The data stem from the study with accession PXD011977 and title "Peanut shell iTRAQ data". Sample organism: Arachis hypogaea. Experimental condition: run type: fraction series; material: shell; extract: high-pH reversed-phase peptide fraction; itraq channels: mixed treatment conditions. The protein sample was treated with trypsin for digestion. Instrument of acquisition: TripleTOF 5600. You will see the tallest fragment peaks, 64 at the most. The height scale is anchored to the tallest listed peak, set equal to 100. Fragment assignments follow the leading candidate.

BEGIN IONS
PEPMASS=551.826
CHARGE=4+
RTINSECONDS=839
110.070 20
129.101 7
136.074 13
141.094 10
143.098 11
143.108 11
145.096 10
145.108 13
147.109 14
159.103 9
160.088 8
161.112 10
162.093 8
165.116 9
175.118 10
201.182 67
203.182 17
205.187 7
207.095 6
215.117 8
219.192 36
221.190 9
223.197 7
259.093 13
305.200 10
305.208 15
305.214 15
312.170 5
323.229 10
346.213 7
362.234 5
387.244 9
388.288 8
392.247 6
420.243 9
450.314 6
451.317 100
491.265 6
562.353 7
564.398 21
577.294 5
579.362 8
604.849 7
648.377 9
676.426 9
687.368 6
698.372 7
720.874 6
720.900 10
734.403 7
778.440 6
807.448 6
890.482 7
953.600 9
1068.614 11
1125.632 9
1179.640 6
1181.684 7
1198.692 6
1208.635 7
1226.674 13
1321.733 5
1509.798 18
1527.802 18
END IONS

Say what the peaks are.
y1 +K(+304.21)	451.317
y2 +L	564.398
b1 +(+304.21)-S	392.247
b3 +K(+304.21)E	953.600
b4 +N(+0.98)	1068.614
b5 +G	1125.632
b6 +T	1226.674
b8^2+ +VD	720.900
b9 +S	1527.802
b6-H2O^2+	604.849
b9-H2O	1509.798
a6	1198.692
whole tag	305.214

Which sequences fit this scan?
(+304.21)-SK(+304.21)EN(+0.98)GTVDSLLK(+304.21), near certain, 98%

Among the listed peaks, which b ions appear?
b1, b3, b4, b5, b6, b8 and b9.

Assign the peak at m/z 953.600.
m/z 953.600, ion b3, the first 3 residues (SKE), charge 1+.

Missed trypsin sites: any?
The peptide has 1, after K2.

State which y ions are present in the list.
y1 and y2.